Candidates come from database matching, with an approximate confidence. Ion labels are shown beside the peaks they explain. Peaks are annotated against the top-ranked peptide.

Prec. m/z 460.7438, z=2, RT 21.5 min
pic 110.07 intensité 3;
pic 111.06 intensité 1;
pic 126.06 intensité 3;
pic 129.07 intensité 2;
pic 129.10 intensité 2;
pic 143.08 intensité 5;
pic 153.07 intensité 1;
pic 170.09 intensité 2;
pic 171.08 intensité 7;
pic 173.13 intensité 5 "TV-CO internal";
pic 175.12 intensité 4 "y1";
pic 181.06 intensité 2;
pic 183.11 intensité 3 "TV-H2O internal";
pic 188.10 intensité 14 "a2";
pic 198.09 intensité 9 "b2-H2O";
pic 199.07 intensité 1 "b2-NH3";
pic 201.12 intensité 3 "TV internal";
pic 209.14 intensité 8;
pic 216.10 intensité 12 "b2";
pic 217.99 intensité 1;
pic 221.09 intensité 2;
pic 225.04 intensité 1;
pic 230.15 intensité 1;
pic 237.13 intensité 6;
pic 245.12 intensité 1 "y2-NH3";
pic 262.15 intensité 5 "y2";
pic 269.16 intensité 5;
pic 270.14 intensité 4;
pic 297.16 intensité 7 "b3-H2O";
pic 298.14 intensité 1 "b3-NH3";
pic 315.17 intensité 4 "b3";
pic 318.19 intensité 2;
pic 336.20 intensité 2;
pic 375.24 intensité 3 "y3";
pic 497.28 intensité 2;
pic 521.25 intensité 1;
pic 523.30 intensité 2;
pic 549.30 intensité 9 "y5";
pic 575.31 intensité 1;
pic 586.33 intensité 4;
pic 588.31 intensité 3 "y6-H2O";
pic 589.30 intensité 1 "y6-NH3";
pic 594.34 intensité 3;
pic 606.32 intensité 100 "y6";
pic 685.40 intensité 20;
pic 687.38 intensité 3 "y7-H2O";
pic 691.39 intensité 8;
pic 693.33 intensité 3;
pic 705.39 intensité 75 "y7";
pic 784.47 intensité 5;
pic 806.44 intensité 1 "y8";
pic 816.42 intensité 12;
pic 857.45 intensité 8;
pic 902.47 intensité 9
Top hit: NTVGSSISR
Estimated probability: 99%
Modified residues: none; Calculated monoisotopic mass: 919.4723 Da; Mass error: +0.8 ppm; Matched intensity: 66%; Bonds covered: 7 of 8; Precursor neutral mass: 919.473 Da

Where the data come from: Organism(s): Homo sapiens. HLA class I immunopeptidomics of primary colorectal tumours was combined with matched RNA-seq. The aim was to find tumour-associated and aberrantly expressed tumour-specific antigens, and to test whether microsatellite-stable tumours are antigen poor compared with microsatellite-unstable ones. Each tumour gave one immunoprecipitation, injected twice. Sample details: material: primary tumor tissue (colon); clinical group: colorectal adenocarcinoma; extract: HLA class I peptides (W6/32 immunoprecipitation). There was no protease digestion in this experiment. Analysis was carried out on Orbitrap Ascend.